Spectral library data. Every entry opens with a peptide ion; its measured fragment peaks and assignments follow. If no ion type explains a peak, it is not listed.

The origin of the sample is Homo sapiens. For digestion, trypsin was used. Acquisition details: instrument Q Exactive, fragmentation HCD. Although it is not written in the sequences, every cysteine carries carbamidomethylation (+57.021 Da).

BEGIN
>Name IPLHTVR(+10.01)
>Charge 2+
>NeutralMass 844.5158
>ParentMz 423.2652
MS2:
110.071 = 100 Imm-H
183.149 = 93 a2
185.127 = 42 y1
211.144 = 30 b2
223.155 = 19 int(LH-CO)
239.114 = 11 int(HT)
251.150 = 57 int(LH)
252.649 = 27 y4-H2O++
261.654 = 75 y4++
284.194 = 6 y2
309.190 = 14 y5-H2O++
318.196 = 24 y5++
348.202 = 9 int(PLH)
357.717 = 13 y6-H2O++
366.723 = 63 y6++
385.243 = 48 y3
522.300 = 98 y4
635.384 = 71 y5
732.446 = 42 y6
END
Match probability: 99%

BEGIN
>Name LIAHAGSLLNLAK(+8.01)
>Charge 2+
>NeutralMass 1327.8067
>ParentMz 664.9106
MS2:
110.072 = 100 Imm-H
137.116 = 36 y1-H2O
155.127 = 39 y1
181.108 = 35 int(AH-CO)
185.127 = 28 int(IA)
199.180 = 67 a2
200.139 = 53 int(LN-CO)
209.103 = 68 int(AH)
226.164 = 40 y2
227.175 = 33 b2
228.134 = 56 int(LN)
280.140 = 17 int(AHA)
298.212 = 9 b3
322.187 = 8 int(IAH)
339.247 = 17 y3
393.221 = 7 int(IAHA)
407.276 = 18 a4
435.270 = 24 b4
436.268 = 8 y4-NH3
453.291 = 15 y4
478.314 = 8 a5
506.308 = 15 b5
516.307 = 44 y10++
551.825 = 17 y11++
650.360 = 15 b7
763.444 = 20 b8
823.511 = 43 y8
876.531 = 19 b9
894.549 = 51 y9
990.571 = 27 b10
1031.613 = 14 y10
1102.647 = 16 y11
END
Match probability: 99%

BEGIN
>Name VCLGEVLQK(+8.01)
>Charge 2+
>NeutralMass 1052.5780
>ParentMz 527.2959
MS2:
101.071 = 33 Imm-Q
102.055 = 36 Imm-E
133.043 = 31 Imm-C(cam)
137.116 = 73 y1-H2O
155.127 = 51 y1
232.111 = 42 a2
260.106 = 98 b2
265.175 = 39 y2-H2O
266.158 = 54 y2-NH3
283.185 = 100 y2
396.270 = 54 y3
495.339 = 36 y4
681.401 = 100 y6
794.486 = 88 y7
954.522 = 29 y8
END
Match probability: 99%